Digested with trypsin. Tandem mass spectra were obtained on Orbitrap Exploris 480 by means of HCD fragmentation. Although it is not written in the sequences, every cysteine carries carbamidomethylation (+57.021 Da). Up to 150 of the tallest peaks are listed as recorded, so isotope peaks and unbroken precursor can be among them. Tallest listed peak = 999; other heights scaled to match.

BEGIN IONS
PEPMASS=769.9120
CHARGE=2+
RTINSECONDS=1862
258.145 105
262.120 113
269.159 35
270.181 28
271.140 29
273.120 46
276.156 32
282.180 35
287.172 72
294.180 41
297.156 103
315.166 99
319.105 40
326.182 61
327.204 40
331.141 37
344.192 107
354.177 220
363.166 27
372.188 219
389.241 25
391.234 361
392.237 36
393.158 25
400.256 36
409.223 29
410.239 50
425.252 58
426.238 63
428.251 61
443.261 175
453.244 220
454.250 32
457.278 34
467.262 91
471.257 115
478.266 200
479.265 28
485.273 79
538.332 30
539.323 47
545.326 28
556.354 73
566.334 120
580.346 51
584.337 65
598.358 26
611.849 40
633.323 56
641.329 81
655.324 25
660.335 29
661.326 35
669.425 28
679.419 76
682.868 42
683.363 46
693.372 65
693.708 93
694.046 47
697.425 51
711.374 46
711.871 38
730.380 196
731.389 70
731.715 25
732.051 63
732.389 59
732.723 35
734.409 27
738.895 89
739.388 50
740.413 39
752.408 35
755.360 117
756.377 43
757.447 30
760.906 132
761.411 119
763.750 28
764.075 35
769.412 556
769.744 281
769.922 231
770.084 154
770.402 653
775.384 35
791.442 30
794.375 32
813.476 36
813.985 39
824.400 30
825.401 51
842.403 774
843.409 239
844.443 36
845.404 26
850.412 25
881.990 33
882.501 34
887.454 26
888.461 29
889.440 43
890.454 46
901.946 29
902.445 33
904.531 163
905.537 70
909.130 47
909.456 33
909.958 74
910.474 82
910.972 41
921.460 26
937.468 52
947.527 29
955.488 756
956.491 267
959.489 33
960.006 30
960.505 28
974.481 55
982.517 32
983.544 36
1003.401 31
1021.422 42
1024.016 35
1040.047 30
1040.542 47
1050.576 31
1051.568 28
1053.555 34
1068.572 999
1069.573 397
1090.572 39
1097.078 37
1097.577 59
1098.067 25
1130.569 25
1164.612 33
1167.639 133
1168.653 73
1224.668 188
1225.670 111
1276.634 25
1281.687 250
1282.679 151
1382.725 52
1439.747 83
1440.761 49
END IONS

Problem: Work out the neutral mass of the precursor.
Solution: It is 1537.809 Da, since (m/z − 1.00728) × 2 gives that value.

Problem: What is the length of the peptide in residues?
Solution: A total of 15 residues.

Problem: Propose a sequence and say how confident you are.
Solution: VGTGGVLLSNYSPFK
Est. probability: 0.99

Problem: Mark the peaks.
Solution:
b3	258.145
GVL internal	270.181
GTGG internal	273.120
a4	287.172
y2	294.180
b4-18	297.156
b4	315.166
GGVL internal	327.204
a5	344.192
b5-18	354.177
b5	372.188
y3	391.234
y3 13C	392.237
LLSN internal	428.251
a6	443.261
b6-18	453.244
b6-18 13C	454.250
b6	471.257
y4	478.266
y4 13C	479.265
b7-18	566.334
b7	584.337
y5	641.329
a8	669.425
b8-18	679.419
y13-18(2+)	682.868
b8	697.425
y14-18(2+)	711.374
y14-18(2+) 13C	711.871
parent-18(2+)	760.906
parent-18(2+) 13C	761.411
y7-18	824.400
y7	842.403
y7 13C	843.409
y8-18	937.468
y8	955.488
y8 13C	956.491
y9	1068.572
y9 13C	1069.573
y10	1167.639
y11	1224.668
y11 13C	1225.670
y12	1281.687
y13	1382.725
y14	1439.747
y14 13C	1440.761

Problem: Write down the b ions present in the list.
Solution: b3, b4, b5, b6, b7 and b8.